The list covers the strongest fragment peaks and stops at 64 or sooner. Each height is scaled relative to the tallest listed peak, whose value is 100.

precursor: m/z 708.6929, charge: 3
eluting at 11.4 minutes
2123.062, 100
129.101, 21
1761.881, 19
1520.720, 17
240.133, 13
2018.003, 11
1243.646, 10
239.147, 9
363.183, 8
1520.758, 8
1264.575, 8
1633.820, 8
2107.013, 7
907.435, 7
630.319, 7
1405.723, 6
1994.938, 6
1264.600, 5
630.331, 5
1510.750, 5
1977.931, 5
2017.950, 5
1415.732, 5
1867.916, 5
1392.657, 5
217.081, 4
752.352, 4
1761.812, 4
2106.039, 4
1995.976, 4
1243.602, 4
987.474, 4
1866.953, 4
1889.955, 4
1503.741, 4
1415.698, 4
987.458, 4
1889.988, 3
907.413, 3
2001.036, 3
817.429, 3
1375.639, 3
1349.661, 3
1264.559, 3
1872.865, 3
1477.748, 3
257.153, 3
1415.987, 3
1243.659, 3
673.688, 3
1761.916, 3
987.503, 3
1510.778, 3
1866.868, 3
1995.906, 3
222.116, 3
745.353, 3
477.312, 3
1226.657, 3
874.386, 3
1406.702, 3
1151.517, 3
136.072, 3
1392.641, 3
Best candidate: KQLEDGRTLSDYNIQKES (high)
Calculated mass: 2123.0495 Da; Mass error: +3.5 ppm; Cleavages seen: 9 of 17; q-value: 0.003; Precursor neutral mass: 2123.057 Da; Stretches of unproven order: L3-D5, G6-D11, E17-S18
Peak labels:
2123.062, 100 = unassigned
129.101, 21 = unassigned
1761.881, 19 = b15
1520.720, 17 = b13
240.133, 13 = b2-NH3
2018.003, 11 = unassigned
1243.646, 10 = b11
239.147, 9 = b2-H2O
363.183, 8 = y3
1520.758, 8 = unassigned
1264.575, 8 = unassigned
1633.820, 8 = b14
2107.013, 7 = unassigned
907.435, 7 = unassigned
630.319, 7 = unassigned
1405.723, 6 = unassigned
1994.938, 6 = unassigned
1264.600, 5 = unassigned
630.331, 5 = unassigned
1510.750, 5 = y13
1977.931, 5 = y17-H2O
2017.950, 5 = unassigned
1415.732, 5 = unassigned
1867.916, 5 = y16
1392.657, 5 = unassigned
217.081, 4 = y2-H2O
752.352, 4 = b13-NH3^2
1761.812, 4 = unassigned
2106.039, 4 = unassigned
1995.976, 4 = y17
1243.602, 4 = unassigned
987.474, 4 = unassigned
1866.953, 4 = unassigned
1889.955, 4 = unassigned
1503.741, 4 = unassigned
1415.698, 4 = unassigned
987.458, 4 = unassigned
1889.988, 3 = b16
907.413, 3 = unassigned
2001.036, 3 = b17-H2O
817.429, 3 = unassigned
1375.639, 3 = unassigned
1349.661, 3 = unassigned
1264.559, 3 = unassigned
1872.865, 3 = unassigned
1477.748, 3 = unassigned
257.153, 3 = unassigned
1415.987, 3 = unassigned
1243.659, 3 = unassigned
673.688, 3 = unassigned
1761.916, 3 = unassigned
987.503, 3 = unassigned
1510.778, 3 = unassigned
1866.868, 3 = unassigned
1995.906, 3 = unassigned
222.116, 3 = unassigned
745.353, 3 = unassigned
477.312, 3 = unassigned
1226.657, 3 = unassigned
874.386, 3 = unassigned
1406.702, 3 = b12
1151.517, 3 = unassigned
136.072, 3 = unassigned
1392.641, 3 = unassigned

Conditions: Species of origin: Homo sapiens. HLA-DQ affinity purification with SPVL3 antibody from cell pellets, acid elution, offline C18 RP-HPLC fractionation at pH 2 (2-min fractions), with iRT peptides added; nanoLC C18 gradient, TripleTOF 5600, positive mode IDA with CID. Sample details: run type: fraction series; strain: IHW09084; material: HLA-homozygous B lymphoblastoid cells; medium: RPMI with 15% fetal bovine serum and sodium pyruvate; extract: HLA-DQ-bound peptides (SPVL3 antibody affinity eluate); fraction: RP-HPLC fraction 18. Prep note: protease digestion skipped. Acquisition instrument: TripleTOF 5600.